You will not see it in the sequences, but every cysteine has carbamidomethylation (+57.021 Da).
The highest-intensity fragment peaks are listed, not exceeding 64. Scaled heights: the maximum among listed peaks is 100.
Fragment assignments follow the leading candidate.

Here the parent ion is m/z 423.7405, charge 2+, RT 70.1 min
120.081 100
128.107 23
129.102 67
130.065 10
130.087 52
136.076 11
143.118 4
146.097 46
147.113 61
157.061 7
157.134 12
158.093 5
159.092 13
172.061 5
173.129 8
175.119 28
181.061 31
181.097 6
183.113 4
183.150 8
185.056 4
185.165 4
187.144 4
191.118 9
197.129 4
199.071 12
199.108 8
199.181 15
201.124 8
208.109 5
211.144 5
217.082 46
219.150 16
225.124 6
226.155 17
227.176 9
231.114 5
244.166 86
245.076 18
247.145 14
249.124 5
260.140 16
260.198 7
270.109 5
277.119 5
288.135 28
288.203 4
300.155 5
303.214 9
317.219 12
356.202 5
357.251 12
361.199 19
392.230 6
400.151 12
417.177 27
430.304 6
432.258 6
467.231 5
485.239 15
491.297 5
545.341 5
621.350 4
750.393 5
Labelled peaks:
mz,ion
147.113,y1
260.198,y2
317.219,y3
430.304,y4
288.135,b2
417.177,b3
129.102,y1-18
130.087,y1-17
400.151,b3-17
146.097,a1
260.140,a2
300.155,internal ELG
120.081,imm(F)
Hits:
* (+26.02)-FNELGLK [strong]
Mods: an acetaldehyde adduct on the N-terminus | Error: +2.1 ppm | Explained intensity: 43% | Bonds covered: 5 of 6 | Protein match: Iron compound ABC transporter, periplasmic iron compound-binding protein, putative (TDE_0748, Q73PP9) | Precursor neutral mass: 845.466 Da | Residues whose order the peaks leave open: F1-N2

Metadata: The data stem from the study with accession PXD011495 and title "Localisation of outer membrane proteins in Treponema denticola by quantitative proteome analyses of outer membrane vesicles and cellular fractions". This sample is of Treponema denticola ATCC 35405 origin. The sample: strain: ATCC 35405. Protease: trypsin. The spectra come from Q Exactive, and fragmentation was by HCD.